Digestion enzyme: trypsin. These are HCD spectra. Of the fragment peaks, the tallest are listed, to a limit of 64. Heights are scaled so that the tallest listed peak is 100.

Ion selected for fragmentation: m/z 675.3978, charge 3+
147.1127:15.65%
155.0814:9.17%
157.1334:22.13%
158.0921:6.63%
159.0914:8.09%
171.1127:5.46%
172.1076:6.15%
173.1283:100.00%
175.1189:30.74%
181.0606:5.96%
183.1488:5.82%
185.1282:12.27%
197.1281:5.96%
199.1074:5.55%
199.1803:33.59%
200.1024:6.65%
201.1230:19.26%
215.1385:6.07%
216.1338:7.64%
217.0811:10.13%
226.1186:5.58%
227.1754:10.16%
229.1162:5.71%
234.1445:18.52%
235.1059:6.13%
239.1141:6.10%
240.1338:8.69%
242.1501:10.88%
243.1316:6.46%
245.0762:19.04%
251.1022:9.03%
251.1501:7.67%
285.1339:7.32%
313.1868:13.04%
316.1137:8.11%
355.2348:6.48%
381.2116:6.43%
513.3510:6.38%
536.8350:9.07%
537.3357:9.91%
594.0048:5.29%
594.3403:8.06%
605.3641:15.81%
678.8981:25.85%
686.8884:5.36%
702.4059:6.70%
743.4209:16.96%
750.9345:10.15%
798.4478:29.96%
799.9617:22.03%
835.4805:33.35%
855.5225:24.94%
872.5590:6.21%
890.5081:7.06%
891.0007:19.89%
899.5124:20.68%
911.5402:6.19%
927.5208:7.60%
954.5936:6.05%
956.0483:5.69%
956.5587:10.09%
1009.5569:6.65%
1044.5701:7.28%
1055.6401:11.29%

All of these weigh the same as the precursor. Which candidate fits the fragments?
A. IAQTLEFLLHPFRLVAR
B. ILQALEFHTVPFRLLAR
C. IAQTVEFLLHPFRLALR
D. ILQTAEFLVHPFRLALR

Final answer: B, ILQALEFHTVPFRLLAR. Number of matched b and y ions: 4 for A, 11 for B, 5 for C and 7 for D.

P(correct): 99%
Marked peaks: 173.1283 internal TV-CO; 199.1803 a2; 835.4805 y14++; 175.1189 y1; 678.8981 y11++; 855.5225 y7-NH3; 157.1334 internal AL-CO; 799.9617 y13++; 899.5124 y15++; 891.0007 y15-NH3++; 201.1230 internal TV; 743.4209 y12++; 605.3641 y10++; 313.1868 internal LQA; 185.1282 internal AL; 1055.6401 y9-NH3; 242.1501 internal LQ; 227.1754 b2; 956.5587 y16++ isotope; 537.3357 y9++ isotope; 536.8350 y9++; 285.1339 internal FH; 890.5081 y15-H2O++; 200.1024 internal QA; 158.0921 y1-NH3; 355.2348 b3; 243.1316 internal LE; 172.1076 internal QA-CO; 239.1141 internal HT; 215.1385 internal LE-CO; 954.5936 y8-NH3; 197.1281 internal VP; 956.0483 y16++